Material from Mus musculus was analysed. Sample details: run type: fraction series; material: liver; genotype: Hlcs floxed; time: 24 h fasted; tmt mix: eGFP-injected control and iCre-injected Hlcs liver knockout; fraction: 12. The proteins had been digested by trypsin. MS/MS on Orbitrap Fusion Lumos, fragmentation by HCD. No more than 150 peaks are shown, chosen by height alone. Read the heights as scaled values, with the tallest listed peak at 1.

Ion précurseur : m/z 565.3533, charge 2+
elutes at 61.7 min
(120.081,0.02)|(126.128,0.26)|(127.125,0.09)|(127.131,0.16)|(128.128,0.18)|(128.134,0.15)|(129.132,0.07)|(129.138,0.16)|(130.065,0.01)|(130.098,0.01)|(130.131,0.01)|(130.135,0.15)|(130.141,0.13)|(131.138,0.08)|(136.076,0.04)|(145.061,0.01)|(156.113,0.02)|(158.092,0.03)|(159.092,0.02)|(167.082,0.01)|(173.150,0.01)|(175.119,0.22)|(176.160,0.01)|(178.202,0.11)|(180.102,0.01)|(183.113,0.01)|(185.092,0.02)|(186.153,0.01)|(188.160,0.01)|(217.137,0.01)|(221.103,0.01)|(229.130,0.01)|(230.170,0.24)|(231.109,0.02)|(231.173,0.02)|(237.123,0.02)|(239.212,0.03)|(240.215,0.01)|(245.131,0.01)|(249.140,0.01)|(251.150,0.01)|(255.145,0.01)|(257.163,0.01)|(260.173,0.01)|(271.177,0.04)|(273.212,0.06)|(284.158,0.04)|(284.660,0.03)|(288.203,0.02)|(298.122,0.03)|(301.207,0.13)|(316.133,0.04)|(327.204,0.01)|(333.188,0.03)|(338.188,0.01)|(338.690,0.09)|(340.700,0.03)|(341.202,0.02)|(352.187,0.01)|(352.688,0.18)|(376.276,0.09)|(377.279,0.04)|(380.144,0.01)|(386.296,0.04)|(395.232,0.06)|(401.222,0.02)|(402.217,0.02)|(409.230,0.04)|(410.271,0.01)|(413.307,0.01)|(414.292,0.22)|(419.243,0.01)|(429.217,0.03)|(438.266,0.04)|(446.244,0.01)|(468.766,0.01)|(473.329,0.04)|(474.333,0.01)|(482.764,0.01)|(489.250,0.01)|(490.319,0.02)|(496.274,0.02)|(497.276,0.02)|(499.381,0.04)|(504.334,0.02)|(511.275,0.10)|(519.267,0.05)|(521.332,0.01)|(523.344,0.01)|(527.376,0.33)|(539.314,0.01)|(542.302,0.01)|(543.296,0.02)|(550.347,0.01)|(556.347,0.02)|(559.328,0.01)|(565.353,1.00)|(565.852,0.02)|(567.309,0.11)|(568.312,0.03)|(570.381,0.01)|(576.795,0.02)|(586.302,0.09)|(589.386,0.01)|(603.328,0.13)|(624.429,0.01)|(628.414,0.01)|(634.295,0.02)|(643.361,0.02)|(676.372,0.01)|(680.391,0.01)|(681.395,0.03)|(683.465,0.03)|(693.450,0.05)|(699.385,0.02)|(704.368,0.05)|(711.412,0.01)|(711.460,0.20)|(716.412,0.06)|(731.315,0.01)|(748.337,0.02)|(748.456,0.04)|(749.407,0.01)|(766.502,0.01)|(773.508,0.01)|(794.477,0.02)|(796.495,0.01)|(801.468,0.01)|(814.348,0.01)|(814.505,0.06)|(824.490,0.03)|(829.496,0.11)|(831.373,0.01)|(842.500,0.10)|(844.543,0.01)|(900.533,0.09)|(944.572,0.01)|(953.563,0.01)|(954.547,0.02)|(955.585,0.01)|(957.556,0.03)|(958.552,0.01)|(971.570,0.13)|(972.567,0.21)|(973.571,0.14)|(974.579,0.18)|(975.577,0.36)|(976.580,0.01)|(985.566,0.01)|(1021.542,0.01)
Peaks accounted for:
m/z 175.119: y1
m/z 288.203: y2
m/z 419.243: y3
m/z 603.328: y5
m/z 716.412: y6
m/z 829.496: y7
m/z 301.207: b1
m/z 414.292: b2
m/z 527.376: b3
m/z 624.429: b4
m/z 711.460: b5
m/z 842.500: b6
m/z 955.585: b7
m/z 158.092: y1-NH3
m/z 271.177: y2-NH3
m/z 402.217: y3-NH3
m/z 489.250: y4-NH3
m/z 245.131: y4-NH3^2+
m/z 586.302: y5-NH3
m/z 699.385: y6-NH3
m/z 693.450: b5-H2O
m/z 824.490: b6-H2O
m/z 273.212: a1
m/z 386.296: a2
m/z 499.381: a3
m/z 683.465: a5
m/z 814.505: a6
m/z 556.347: p-H2O^2+
m/z 565.353: p^2+
m/z 298.122: int PSM-H2O
m/z 316.133: int PSM
m/z 429.217: int LPSM
m/z 230.170: whole tag
m/z 126.128: reporter
m/z 127.125: reporter
m/z 127.131: reporter
m/z 128.128: reporter
m/z 128.134: reporter
m/z 129.132: reporter
m/z 129.138: reporter
m/z 130.131: reporter
m/z 130.135: reporter
m/z 130.141: reporter
m/z 131.138: reporter
m/z 231.173: whole tag iso1
m/z 565.852: p^2+ iso1
Sequence: [+229.1629]-ALLPSMLR
Reliability: near certain, 99%
Not ruled out: none
Calculated monoisotopic mass: 1128.6892 Da; Backbone bonds with an ion: 7 of 7; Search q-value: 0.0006; Species: Mus musculus; Observed mass: 1128.692 Da